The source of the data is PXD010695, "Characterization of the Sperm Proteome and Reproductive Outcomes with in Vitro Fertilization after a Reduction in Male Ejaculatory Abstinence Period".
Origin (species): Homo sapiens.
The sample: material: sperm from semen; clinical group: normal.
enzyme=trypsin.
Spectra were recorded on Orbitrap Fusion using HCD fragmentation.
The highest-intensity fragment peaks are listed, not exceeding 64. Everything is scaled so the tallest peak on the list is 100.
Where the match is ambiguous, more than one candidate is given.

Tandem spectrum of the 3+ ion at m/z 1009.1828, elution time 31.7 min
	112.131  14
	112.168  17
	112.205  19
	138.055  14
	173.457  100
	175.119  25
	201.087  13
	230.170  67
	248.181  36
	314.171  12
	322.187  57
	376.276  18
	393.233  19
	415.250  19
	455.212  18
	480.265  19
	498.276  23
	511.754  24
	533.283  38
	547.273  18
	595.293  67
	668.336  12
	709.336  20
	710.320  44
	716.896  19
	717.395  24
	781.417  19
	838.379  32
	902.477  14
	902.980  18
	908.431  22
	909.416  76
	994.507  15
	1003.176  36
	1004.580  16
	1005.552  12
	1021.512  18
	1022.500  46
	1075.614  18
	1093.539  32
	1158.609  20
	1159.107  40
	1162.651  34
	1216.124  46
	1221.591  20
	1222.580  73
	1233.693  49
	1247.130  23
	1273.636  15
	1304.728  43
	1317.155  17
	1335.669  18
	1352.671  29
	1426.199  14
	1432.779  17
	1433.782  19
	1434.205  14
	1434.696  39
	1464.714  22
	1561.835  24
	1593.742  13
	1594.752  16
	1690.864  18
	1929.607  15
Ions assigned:
175.119  y1
201.087  internal AE
230.170  tag ion
314.171  internal LAE
322.187  y2
393.233  b1
480.265  b2
533.283  y4
595.293  b3
710.320  b4
716.896  y11^2
717.395  y11^2 iso1
781.417  y12^2
838.379  b6
902.477  y14^2
902.980  y14^2 iso1
909.416  b7
994.507  a8
1003.176  parent-H2O^3
1004.580  y6
1022.500  b8
1075.614  y7
1093.539  b9
1158.609  y20^2
1159.107  y20^2 iso1
1162.651  y8
1216.124  y21^2
1222.580  b10
1233.693  y9
1247.130  b20^2
1273.636  y22^2
1304.728  y10
1317.155  y23^2
1335.669  b11
1352.671  b22^2
1426.199  b23^2
1432.779  y11
1433.782  y11 iso1
1464.714  b12
1561.835  y12
1593.742  b13
1594.752  b13 iso1
1690.864  y13
Proposed peptide: [TMT6plex]-YSN[Deamidated]DGAALAELEEQAASANK[TMT6plex]PNFR, very high
Calculated mass: 3024.5194 Da; Matched intensity: 72%; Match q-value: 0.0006; Source protein: A-kinase anchor protein 4 (AKAP4, Q5JQC9); Organism: Homo sapiens; Order not shown by the fragments: G5-A6, N19-K20, P21-N22